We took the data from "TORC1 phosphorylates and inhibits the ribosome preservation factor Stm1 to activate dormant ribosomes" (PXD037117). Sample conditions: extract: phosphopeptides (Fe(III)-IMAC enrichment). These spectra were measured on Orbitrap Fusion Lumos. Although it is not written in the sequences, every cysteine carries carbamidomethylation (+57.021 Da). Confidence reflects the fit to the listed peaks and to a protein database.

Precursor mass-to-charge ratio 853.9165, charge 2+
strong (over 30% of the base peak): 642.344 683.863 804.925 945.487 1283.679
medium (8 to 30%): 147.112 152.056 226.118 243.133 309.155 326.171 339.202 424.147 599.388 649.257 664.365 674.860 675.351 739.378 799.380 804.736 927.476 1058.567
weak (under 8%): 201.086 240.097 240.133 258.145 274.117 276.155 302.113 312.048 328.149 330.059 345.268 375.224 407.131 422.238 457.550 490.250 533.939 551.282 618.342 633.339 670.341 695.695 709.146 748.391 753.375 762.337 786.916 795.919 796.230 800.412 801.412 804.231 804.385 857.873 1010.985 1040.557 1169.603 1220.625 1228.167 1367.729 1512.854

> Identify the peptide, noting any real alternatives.
IET[Phospho]PQLPTEKDVEK (confidence 99%)

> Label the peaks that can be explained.
147.112 [y1]; 226.118 [int(PQ)]; 243.133 [b2]; 258.145 [y2-18]; 276.155 [y2]; 326.171 [b3-98]; 328.149 [int(PTE)]; 339.202 [int(PQL)]; 375.224 [y3]; 407.131 [int(T[Phospho]PQ)]; 424.147 [b3]; 490.250 [y4]; 551.282 [b5-98]; 618.342 [y5]; 633.339 [y11-18(2+)]; 642.344 [y11(2+)]; 649.257 [b5]; 664.365 [b6-98]; 670.341 [int(PTEKDV)]; 683.863 [y12-98(2+)]; 748.391 [y13-98(2+)]; 762.337 [b6]; 804.925 [p-98(2+)]; 927.476 [y8-18]; 945.487 [y8]; 1040.557 [y9-18]; 1058.567 [y9]; 1169.603 [y10-17]; 1283.679 [y11]

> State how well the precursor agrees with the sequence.
The calculated m/z comes out at 853.9161, for an error of +0.5 ppm.